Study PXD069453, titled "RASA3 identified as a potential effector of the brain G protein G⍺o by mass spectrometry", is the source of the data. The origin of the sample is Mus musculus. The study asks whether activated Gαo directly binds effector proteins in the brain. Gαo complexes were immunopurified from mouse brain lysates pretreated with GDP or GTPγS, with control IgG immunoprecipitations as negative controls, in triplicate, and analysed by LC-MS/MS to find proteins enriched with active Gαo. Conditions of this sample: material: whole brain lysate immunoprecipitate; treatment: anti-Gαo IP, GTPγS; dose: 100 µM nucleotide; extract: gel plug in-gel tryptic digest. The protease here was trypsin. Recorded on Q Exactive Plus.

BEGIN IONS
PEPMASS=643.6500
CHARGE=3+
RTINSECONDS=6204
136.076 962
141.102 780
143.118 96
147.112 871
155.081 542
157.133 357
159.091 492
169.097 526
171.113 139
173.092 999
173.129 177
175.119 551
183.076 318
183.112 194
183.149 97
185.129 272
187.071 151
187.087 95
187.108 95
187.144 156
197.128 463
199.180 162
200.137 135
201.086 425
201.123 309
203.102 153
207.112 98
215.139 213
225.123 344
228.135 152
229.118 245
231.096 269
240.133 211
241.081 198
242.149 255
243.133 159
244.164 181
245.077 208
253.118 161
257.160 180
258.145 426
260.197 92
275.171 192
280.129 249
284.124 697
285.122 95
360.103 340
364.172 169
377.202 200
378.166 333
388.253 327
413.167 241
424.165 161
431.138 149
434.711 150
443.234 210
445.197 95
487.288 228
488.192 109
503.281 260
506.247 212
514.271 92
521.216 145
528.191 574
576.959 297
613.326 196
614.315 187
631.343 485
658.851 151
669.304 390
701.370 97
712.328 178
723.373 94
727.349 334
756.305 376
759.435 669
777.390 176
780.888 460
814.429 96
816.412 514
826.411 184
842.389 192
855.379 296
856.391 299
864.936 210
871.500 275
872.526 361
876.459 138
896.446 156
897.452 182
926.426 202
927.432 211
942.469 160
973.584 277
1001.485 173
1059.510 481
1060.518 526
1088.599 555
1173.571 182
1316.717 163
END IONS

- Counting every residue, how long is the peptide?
  Residue count: 17.

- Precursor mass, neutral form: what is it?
  Using (m/z − 1.00728) × 3, the mass is 1927.928 Da.

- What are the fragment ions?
  147.112,y1
275.171,y2
388.253,y3
503.281,y4
631.343,y5
759.435,y6
872.526,y7
973.584,y8
487.288,y8++
1088.599,y9
1316.717,y11
658.851,y11++
723.373,y12++
780.888,y13++
816.412,y14++
864.936,y15++
576.959,y15+++
201.086,b2
257.160,y2-H2O
258.145,y2-NH3
613.326,y5-H2O
614.315,y5-NH3
183.076,b2-H2O
280.129,b3-H2O
173.092,a2
240.133,APA internal
284.124,PAD internal
360.103,DED internal
413.167,PADE internal
431.138,ADED internal
528.191,PADED internal

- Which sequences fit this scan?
    EAPADEDIDTLKQDLQK [99%]
Likely co-fragmented peptide: TEEQIAAEEAWYETEK (3+, m/z 642.96): b2 231.096, y3 377.202, y4 506.247, y5 669.304, y7 926.426